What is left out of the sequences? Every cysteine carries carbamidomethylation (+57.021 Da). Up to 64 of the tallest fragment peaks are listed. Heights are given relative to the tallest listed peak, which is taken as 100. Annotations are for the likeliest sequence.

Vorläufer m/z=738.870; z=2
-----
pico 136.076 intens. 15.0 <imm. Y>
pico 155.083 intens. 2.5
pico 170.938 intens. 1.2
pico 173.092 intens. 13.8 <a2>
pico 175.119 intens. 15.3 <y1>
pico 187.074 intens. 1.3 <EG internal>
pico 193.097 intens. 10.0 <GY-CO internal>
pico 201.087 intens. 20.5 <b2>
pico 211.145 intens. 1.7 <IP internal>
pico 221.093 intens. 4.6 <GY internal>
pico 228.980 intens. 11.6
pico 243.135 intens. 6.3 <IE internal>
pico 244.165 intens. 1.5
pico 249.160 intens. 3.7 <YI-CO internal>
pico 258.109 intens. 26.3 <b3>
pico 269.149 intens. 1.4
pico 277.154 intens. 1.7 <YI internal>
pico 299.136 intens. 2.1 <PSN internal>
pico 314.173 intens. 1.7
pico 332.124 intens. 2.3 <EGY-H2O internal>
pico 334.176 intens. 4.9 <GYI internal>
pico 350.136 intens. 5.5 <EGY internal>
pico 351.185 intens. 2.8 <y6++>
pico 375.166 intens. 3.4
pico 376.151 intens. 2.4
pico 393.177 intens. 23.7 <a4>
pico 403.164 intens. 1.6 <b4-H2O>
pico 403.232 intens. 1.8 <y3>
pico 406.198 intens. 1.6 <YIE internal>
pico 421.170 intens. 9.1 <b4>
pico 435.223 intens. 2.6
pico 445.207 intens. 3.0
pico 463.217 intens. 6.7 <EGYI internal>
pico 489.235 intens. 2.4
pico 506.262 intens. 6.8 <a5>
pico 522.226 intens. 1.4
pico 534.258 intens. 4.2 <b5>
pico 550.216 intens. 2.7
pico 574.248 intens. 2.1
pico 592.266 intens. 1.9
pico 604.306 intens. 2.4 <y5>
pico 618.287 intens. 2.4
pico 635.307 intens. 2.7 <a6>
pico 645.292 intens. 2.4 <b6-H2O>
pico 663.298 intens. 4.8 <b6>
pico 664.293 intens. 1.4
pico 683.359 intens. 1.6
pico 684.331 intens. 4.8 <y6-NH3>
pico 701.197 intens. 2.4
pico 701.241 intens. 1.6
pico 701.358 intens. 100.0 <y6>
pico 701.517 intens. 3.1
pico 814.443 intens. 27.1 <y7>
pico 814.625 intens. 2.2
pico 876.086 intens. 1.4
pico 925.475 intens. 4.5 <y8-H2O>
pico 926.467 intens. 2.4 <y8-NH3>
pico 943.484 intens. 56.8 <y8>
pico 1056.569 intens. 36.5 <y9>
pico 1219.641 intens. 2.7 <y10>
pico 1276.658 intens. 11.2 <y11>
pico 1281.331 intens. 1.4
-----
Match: AEGYIEIPSNLDR
Assignment confidence: very strong, 99%
Monoisotopic mass: 1475.7256 Da; Matched intensity: 88%; Bond coverage: 9 of 12; Measured neutral mass: 1475.725 Da; Order taken from the database: A1-E2, S9-N10, L11-D12

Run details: Conditions of this sample: organism: Metallosphaera javensis; material: whole cells; treatment: none (host monoculture). The digesting enzyme was trypsin. Fragmentation: HCD; instrument: Orbitrap Exploris 480.